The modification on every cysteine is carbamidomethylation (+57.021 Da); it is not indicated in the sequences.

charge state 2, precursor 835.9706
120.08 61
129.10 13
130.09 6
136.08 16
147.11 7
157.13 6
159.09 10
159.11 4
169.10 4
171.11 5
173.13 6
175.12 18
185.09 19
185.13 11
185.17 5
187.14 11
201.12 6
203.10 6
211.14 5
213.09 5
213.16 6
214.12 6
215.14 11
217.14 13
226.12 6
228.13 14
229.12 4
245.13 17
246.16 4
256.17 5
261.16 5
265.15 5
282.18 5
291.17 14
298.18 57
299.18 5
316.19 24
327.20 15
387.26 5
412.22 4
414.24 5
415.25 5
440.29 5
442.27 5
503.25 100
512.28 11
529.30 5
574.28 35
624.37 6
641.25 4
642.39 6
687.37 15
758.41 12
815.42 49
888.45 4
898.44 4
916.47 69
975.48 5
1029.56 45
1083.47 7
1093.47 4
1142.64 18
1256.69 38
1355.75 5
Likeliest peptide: TTLVNLLTGALAPDSGK (near certain)
Modifications: none
Calculated mass: 1669.9251 Da
Intensity explained: 75%
Cleavages seen: 13 of 16
Protein: ATP-binding cassette domain-containing protein (F7D13_11840, A0ABX6EIP7)
Location: 323-339
Measured neutral mass: 1669.927 Da
Order not fixed by the main ion series: P13-D14, S15-G16
Ion assignments:
ion	m/z
y1+	147.11
y3+	291.17
y5+	503.25
y6+	574.28
y7+	687.37
y8+	758.41
y9+	815.42
y10+	916.47
y11+	1029.56
y12+	1142.64
y13+	1256.69
y14+	1355.75
b2+	203.10
b3+	316.19
b4+	415.25
b5+	529.30
b6+	642.39
y1-H2O+	129.10
y1-NH3+	130.09
b2-H2O+	185.09
b3-H2O+	298.18
b5-NH3+	512.28
b6-H2O+	624.37
a4+	387.26
int AL-CO	157.13
int AP	169.10
int AL	185.13
int LV-CO	185.17
int TL-CO	187.14
int PD	213.09
int LV	213.16
int VN	214.12
int TL	215.14
int NL	228.13
int ALA	256.17
int LAP	282.18
int LVN	327.20
int LVNL	440.29
int NLLT	442.27

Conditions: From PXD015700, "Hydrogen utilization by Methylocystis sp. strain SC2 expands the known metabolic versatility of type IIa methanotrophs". Sample: Methylocystis hydrogenophila. Sample details: strain: SC2; material: cells. Cleavage enzyme: trypsin. Measurements were performed with Q Exactive as the instrument.